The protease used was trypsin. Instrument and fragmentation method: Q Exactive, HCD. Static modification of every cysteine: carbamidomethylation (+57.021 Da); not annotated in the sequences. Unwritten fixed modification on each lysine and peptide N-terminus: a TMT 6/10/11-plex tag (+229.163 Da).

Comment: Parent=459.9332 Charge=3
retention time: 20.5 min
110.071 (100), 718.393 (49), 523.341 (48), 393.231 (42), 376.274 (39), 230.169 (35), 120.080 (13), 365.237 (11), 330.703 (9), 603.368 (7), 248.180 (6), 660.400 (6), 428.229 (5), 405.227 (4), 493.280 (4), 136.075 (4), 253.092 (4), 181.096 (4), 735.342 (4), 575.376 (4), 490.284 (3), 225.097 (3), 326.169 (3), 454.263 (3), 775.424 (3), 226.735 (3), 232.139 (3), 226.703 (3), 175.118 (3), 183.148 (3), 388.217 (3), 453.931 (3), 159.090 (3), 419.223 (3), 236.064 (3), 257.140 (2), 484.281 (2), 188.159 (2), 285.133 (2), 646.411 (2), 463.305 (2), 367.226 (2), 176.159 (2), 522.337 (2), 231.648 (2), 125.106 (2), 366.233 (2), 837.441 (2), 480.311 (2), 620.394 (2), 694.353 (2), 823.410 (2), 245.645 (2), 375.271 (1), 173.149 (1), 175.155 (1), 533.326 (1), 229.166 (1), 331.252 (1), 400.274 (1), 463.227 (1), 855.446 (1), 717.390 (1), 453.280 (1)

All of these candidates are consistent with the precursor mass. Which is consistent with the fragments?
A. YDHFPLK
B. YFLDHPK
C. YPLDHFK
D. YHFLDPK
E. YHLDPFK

Answer: C
Matched fragment ions of the b and y series: 3 for A, 3 for B, 13 for C, 3 for D and 7 for E.

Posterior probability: 99%
Peaks accounted for: 376.274: y1, 523.341: y2, 660.400: y3, 330.703: y3^2+, 775.424: y4, 388.217: y4^2+, 493.280: y6^2+, 393.231: b1, 490.284: b2, 603.368: b3, 718.393: b4, 855.446: b5, 428.229: b5^2+, 484.281: y6-H2O^2+, 837.441: b5-H2O, 419.223: b5-H2O^2+, 365.237: a1, 575.376: a3, 453.931: precursor-H2O^3+, 454.263: precursor-NH3^3+, 225.097: int(DH-CO), 253.092: int(DH), 257.140: int(HF-CO), 285.133: int(HF), 326.169: int(PLD), 463.227: int(PLDH), 110.071: imm H, 120.080: imm F, 136.075: imm Y, 230.169: cleaved tag